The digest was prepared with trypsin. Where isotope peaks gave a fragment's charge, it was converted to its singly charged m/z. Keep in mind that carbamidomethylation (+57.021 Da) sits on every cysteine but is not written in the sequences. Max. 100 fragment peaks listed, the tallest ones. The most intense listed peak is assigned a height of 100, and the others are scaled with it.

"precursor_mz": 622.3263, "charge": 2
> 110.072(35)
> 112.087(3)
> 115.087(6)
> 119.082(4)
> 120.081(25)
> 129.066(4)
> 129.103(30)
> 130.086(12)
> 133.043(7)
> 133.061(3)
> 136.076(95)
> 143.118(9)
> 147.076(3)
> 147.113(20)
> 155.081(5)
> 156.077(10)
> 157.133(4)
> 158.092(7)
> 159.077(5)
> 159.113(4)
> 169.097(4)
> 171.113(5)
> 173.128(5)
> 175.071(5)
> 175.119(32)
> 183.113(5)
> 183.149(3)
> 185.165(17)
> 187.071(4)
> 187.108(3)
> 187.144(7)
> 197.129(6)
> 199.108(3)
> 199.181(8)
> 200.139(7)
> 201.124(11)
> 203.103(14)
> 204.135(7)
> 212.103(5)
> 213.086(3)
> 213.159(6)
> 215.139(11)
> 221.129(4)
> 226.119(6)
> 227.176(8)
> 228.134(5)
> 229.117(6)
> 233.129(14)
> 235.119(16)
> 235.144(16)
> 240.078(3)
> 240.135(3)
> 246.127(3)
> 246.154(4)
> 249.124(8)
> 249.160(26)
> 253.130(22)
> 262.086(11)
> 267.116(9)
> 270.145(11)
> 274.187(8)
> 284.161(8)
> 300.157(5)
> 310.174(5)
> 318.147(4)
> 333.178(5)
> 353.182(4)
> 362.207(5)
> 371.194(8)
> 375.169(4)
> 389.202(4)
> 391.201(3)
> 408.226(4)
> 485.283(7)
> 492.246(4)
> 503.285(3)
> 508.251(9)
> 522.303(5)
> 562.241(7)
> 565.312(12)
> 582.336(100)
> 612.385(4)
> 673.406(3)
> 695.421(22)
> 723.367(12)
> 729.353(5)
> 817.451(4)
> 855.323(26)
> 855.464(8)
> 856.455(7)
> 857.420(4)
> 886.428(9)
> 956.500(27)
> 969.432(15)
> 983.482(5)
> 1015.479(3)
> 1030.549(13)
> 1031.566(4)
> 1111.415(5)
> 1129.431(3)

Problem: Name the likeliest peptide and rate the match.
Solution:
1) SSITCLPPNVR	0.99

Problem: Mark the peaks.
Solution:
112.087,immonium R-NH3
133.043,immonium C(cam)
147.076,a2
158.092,y1-NH3
175.071,b2
175.119,y1
270.145,b3-H2O
274.187,y2
371.194,b4-H2O
375.169,int(ITC)
389.202,b4
408.226,int(PPNV)
485.283,y4
565.312,y5-NH3
582.336,y5
695.421,y6
956.500,y8